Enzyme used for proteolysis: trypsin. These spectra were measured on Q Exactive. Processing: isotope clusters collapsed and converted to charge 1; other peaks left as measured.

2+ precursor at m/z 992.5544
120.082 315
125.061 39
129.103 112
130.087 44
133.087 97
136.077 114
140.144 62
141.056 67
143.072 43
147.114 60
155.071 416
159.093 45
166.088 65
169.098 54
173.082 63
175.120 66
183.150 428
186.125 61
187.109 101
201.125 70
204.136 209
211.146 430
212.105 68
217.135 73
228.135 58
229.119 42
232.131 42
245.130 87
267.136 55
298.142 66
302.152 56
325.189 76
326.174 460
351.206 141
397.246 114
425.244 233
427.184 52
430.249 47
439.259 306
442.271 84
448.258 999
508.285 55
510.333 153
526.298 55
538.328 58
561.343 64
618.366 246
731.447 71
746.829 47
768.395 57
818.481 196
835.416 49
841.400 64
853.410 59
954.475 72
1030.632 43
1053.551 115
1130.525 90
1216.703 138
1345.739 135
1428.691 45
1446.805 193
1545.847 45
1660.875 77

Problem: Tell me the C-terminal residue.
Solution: Lysine, written K.

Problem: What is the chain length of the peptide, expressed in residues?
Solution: Peptide length = 19 residues.

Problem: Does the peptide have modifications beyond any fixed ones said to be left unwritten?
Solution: No, none.

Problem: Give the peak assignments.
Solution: y(1)+ +K = 147.114, y(2)+ +G = 204.136, y(3)+ +F = 351.206, y(4)+ +P = 448.258, y(5)+ +L = 561.343, y(6)+ +G = 618.366, y(7)+ +L = 731.447, y(8)+ +S = 818.481, y(10)+ +VI = 1030.632, y(12)+ +GE = 1216.703, y(13)+ +E = 1345.739, y(14)+ +T = 1446.805, y(15)+ +V = 1545.847, y(16)+ +D = 1660.875, b(2)+ +LP = 211.146, b(4)+ +ID = 439.259, b(5)+ +V = 538.328, b(9)+ = 954.475, b(10)+ +V = 1053.551, y(1)-H2O+ = 129.103, y(1)-NH3+ = 130.087, y(2)-H2O+ = 186.125, y(2)-NH3+ = 187.109, y(4)-H2O+ = 430.249, a(2)+ = 183.150, a(5)+ = 510.333, VT internal = 201.125, PF-CO internal = 217.135, ID internal = 229.119, PF internal = 245.130, PFG internal = 302.152, PID internal = 326.174, PIDV internal = 425.244, Imm-F = 120.082

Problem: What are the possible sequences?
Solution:
  LPIDVTEGEVISLGLPFGK, probability 99%

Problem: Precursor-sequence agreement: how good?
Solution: The expected m/z is 992.5537, making the error +0.7 ppm.